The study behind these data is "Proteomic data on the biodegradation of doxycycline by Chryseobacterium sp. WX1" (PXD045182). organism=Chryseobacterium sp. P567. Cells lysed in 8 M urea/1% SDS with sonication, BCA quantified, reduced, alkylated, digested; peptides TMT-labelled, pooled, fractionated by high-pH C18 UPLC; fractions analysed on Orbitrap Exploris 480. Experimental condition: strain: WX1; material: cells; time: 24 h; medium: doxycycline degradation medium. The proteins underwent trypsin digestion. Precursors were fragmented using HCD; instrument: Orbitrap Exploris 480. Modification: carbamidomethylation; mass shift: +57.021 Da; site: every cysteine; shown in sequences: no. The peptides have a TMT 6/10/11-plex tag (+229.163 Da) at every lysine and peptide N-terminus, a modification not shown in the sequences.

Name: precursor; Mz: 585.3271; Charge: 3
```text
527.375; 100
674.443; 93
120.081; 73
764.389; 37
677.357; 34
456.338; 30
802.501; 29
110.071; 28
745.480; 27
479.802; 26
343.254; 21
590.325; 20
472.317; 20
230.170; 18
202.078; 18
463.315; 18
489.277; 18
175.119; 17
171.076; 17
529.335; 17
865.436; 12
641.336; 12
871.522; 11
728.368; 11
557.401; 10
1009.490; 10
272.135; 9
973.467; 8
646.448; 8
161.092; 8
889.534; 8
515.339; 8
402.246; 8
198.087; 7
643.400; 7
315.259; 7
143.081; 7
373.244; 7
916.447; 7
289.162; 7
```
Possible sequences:
* ILAFAGSTSSTSINR (near certain)
PTMs: only the fixed ones
Elemental formula: C73[13C]4H129N20[15N]O25
Calculated mass: 1752.9573 Da
Share of listed intensity explained: 72%
Bonds covered: 14 of 14
Order not fixed by the main ion series: none
What each peak is:
mz,ion
120.081,imm F
175.119,y1
230.170,intact tag
272.135,y2-NH3
289.162,y2
315.259,a1
343.254,b1
402.246,y3
456.338,b2
489.277,y4
527.375,b3
590.325,y5
646.448,a4
674.443,b4
677.357,y6
745.480,b5
764.389,y7
802.501,b6
865.436,y8
871.522,b7-H2O
889.534,b7
1009.490,y10